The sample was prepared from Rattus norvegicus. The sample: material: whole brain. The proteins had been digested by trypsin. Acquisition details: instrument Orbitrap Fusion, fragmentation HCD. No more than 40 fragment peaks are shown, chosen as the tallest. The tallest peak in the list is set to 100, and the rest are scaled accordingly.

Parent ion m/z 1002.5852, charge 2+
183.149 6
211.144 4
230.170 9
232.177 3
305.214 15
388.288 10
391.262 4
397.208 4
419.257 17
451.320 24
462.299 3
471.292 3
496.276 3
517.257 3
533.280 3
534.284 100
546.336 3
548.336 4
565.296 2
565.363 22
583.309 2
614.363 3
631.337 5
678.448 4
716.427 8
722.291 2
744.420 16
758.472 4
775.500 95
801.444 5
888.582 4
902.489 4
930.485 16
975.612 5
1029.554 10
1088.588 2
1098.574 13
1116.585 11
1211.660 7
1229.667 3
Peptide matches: {"[+304.2071]-NDPIGEVSIPLNK[+304.2071]": "very strong"}
Mods: a TMTpro tag on the N-terminus and a TMTpro tag on K13; Molecular formula: C77[13C]14H152N18[15N]4O27; Bond coverage: 12 of 12; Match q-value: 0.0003; Protein's organism: Rattus norvegicus; Observed mass: 2003.156 Da
Matched peaks:
451.320,y1+ +K[+304.2071]
565.363,y2+ +N
678.448,y3+ +L
775.500,y4+ +P
888.582,y5+ +I
975.612,y6+ +S
419.257,b1+ +[+304.2071]-N
534.284,b2+ +D
631.337,b3+ +P
744.420,b4+ +I
801.444,b5+ +G
930.485,b6+ +E
1029.554,b7+ +V
1116.585,b8+ +S
1229.667,b9+ +I
548.336,y2-NH3+
758.472,y4-NH3+
517.257,b2-NH3+
1098.574,b8-H2O+
1211.660,b9-H2O+
391.262,a1+
716.427,a4+
902.489,a6+
1088.588,a8+
183.149,int PI-CO
211.144,int PI
397.208,int PIGE
496.276,int PIGEV
583.309,int PIGEVS
305.214,whole tag